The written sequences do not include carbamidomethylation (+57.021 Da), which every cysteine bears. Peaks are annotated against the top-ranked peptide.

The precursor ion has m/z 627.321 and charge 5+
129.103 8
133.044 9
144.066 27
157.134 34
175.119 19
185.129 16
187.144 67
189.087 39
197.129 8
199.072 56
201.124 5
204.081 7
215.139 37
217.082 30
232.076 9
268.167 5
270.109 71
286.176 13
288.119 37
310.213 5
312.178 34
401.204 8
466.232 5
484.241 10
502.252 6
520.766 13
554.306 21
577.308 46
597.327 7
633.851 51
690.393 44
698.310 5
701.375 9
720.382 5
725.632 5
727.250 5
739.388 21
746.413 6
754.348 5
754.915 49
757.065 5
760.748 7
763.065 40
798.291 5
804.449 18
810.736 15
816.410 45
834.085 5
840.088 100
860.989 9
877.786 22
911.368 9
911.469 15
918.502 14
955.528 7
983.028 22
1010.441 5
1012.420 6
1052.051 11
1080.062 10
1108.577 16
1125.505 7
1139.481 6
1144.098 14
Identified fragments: y1 +R (175.119) | y2 +H (312.178) | y4 +IE (554.306) | y9^2+ (520.766) | y10^2+ +L (577.308) | y11^2+ +L (633.851) | y12^2+ +L (690.393) | y13^2+ +E (754.915) | y14^2+ +V (804.449) | y15^2+ +L (860.989) | y16^2+ +D (918.502) | y17^2+ +E (983.028) | y18^3+ +H (701.375) | y19^2+ +G (1080.062) | y19^3+ (720.382) | y20^2+ +G (1108.577) | y20^3+ (739.388) | y21^2+ +A (1144.098) | y21^3+ (763.065) | y22^3+ +C (816.410) | y23^3+ +A (840.088) | y24^3+ +L (877.786) | y25^3+ +T (911.469) | b2 +DT (217.082) | b3 +A (288.119) | b4 +L (401.204) | b5 +T (502.252) | b2-18 (199.072) | b3-18 (270.109) | b5-18 (484.241) | b6-18 (597.327) | b15-18^2+ (754.348) | a2 (189.087) | internal AL-28 (157.134) | internal AL (185.129) | internal LT-28 (187.144) | internal LT-18 (197.129) | internal LS (201.124) | internal AC-28 (204.081) | internal LT (215.139) | internal AC (232.076) | internal TAL-18 (268.167) | internal TAL (286.176) | imm(C(cam)) (133.044)
ID: DTALTLACAGGHEDLVELLLSRGADIEHR
Est. probability: 0.99
PTMs: only the fixed ones
Formula: C132H218N40O46S
Intensity explained: 88%
Bonds covered: 22 of 28
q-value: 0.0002
From protein: Ankyrin repeat domain-containing protein 17 isoform X1 (LOC113496677, A0A7E5VUF2)
Protein positions: 1259-1287
Taxon: Trichoplusia ni
Precursor neutral mass: 3131.569 Da
Stretches of unproven order: D1-T2, S21-D25, I26-E27

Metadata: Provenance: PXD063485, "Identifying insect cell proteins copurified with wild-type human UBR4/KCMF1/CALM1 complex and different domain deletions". Species: Trichoplusia ni. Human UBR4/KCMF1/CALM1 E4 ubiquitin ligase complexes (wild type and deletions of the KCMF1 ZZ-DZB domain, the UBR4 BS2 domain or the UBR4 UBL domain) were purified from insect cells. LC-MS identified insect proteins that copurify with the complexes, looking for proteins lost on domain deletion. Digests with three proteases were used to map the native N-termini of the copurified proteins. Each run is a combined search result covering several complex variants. Recorded for this sample: strain: High Five cells; material: purified recombinant human UBR4/KCMF1/CALM1 complex with copurified insect proteins; extract: HisTrap affinity and size-exclusion purification. The protease here was Asp-N. Note that the data were acquired on Orbitrap Exploris 480 with HCD fragmentation.